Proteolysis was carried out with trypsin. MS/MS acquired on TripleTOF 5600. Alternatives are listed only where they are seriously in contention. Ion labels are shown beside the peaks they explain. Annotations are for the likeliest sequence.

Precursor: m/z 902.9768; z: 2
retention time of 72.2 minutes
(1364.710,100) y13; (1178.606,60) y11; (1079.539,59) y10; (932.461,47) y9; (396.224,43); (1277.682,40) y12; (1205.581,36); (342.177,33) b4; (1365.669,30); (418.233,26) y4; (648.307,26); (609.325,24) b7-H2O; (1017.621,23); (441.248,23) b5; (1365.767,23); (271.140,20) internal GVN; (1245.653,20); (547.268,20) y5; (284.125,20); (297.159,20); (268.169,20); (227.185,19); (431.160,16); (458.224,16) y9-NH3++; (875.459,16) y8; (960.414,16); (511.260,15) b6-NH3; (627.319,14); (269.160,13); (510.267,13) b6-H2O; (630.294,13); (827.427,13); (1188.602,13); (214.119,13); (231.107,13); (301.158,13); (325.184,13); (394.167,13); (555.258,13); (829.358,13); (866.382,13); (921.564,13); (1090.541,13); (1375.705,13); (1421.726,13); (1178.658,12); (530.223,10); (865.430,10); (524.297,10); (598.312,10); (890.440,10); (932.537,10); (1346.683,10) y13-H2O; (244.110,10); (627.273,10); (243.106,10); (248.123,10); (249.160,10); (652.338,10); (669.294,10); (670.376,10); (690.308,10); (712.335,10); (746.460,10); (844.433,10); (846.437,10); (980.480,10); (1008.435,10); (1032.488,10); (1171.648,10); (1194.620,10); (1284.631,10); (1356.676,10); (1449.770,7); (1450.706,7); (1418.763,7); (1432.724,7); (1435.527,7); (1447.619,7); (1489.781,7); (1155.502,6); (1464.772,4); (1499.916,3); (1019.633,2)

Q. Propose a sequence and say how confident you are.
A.
1. AGVNVSVVFGNLTEEAAK, probability 0.99

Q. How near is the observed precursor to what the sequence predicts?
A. +1.3 ppm, based on a calculated m/z of 902.9756.

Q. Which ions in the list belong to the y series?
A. y4, y5, y8, y9, y10, y11, y12 and y13.